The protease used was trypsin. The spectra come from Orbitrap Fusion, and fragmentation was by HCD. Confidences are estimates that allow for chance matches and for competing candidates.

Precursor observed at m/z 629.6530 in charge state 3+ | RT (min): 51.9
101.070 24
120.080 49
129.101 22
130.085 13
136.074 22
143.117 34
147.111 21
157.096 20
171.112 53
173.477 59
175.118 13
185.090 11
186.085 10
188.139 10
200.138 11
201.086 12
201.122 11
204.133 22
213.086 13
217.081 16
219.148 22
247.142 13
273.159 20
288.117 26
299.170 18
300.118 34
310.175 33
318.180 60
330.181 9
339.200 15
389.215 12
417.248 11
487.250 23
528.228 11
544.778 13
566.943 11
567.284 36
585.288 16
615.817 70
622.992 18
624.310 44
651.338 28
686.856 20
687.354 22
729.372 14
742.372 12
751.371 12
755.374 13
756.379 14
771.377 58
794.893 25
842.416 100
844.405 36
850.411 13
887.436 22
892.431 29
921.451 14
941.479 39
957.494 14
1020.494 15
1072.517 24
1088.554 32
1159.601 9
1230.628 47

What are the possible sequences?
LGQSEAAPLQHSMNIYK
ID confidence: very high

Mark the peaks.
101.070 imm Q; 129.101 y1-H2O; 130.085 y1-NH3; 136.074 imm Y; 143.117 a2; 147.111 y1; 171.112 b2; 288.117 internal SEA; 299.170 b3; 310.175 y2; 339.200 internal PLQ; 567.284 y9++; 615.817 y10++; 651.338 y11++; 686.856 y12++; 687.354 y12++ isotope; 742.372 y13-H2O++; 751.371 y13++; 755.374 y6; 794.893 y14++; 850.411 y15-NH3++; 887.436 y16++; 892.431 y7; 1020.494 y8; 1230.628 y10

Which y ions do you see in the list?
y1, y2, y6, y7, y8, y9, y10, y11, y12, y13, y14 and y16.

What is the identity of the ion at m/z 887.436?
Peak m/z 887.436 -> y16++: the last 16 residues (GQSEAAPLQHSMNIYK), charge 2+.

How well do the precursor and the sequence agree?
The error is +0.8 ppm relative to the theoretical m/z of 629.6525.